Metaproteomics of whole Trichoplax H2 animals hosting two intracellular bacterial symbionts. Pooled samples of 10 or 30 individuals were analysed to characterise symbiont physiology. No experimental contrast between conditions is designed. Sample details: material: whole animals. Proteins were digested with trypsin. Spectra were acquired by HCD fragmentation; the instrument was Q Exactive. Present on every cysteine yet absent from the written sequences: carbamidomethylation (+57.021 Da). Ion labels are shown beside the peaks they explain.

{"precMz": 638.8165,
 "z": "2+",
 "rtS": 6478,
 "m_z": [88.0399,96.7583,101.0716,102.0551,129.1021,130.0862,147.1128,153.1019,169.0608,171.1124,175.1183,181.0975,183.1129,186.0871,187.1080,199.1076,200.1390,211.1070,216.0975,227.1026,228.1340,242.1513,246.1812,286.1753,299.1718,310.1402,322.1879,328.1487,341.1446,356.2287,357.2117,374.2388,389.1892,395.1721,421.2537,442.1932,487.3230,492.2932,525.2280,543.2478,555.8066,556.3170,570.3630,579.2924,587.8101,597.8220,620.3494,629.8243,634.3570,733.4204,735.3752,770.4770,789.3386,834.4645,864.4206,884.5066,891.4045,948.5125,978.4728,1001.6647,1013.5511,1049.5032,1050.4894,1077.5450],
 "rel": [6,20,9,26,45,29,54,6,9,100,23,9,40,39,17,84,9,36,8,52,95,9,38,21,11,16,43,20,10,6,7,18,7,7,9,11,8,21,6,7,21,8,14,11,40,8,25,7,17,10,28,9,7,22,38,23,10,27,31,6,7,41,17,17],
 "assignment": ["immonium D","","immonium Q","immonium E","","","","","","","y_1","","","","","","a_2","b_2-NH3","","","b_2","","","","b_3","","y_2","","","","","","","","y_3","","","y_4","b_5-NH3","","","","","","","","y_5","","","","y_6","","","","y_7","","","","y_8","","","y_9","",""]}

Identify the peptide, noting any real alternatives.
LNANEDQAVFR 99%
Likely interfering peptide: TPENTVM[Oxidation]LQVK (2+), giving y_1 147.1128, b_2 199.1076, y_2 246.1812, b_3 328.1487, y_3 374.2388, b_4 442.1932, y_4 487.3230, y_5 634.3570, b_7 789.3386, y_8 948.5125